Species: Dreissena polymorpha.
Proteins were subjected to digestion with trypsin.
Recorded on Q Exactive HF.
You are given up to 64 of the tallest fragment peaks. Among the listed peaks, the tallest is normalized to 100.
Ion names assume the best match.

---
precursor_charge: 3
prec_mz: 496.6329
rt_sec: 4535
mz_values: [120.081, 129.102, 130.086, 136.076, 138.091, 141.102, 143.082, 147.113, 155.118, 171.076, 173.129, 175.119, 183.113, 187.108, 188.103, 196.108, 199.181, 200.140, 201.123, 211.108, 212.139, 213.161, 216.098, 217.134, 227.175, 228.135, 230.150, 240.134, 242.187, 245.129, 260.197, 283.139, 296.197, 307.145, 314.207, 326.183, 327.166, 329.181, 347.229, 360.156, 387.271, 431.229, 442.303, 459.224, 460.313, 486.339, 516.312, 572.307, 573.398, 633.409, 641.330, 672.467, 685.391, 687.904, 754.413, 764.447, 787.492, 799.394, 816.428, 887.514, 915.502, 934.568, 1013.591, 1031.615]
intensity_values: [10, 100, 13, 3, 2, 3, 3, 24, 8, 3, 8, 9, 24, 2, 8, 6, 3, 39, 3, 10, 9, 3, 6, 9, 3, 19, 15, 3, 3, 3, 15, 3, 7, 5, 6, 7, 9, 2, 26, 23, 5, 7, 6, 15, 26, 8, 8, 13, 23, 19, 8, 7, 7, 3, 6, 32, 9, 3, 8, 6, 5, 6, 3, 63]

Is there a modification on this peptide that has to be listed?
Modifications to report: none.

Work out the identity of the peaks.
F immonium (120.08), y1-H2O+ (129.10), y1-NH3+ (130.09), y1+ (147.11), int(LS-CO) (173.13), int(LS-H2O) (183.11), int(NT-CO) (188.10), int(LL-CO) (199.18), a2+ (200.14), int(LS) (201.12), b2-NH3+ (211.11), int(TK-H2O) (212.14), int(VL) (213.16), int(NT) (216.10), int(PF-CO) (217.13), int(LL) (227.18), b2+ (228.14), int(TK) (230.15), y2-H2O+ (242.19), int(PF) (245.13), y2+ (260.20), int(LLS-H2O) (296.20), int(LLS) (314.21), b3+ (329.18), y3+ (347.23), int(PFD) (360.16), y4-H2O+ (442.30), int(PFDV) (459.22), y4+ (460.31), y9++ (516.31), int(PFDVL) (572.31), y5+ (573.40), y6+ (672.47), int(PFDVLL) (685.39), y12++ (687.90), y7+ (787.49), b7-NH3+ (799.39), b7+ (816.43), b8+ (915.50), y8+ (934.57), y9+ (1031.62)

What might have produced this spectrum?
LNTKPFDVLLSLK, 99%

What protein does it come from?
VWFD domain-containing protein (DPMN_057009, A0A9D4HU52), residues 1163 to 1175.

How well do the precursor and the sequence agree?
Theoretical m/z = 496.6326, thus error = +0.6 ppm.

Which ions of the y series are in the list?
y1, y2, y3, y4, y5, y6, y7, y8, y9 and y12.

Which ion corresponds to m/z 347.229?
m/z: 347.229 | Ion: y3+ | Description: the last 3 residues (SLK), charge 1+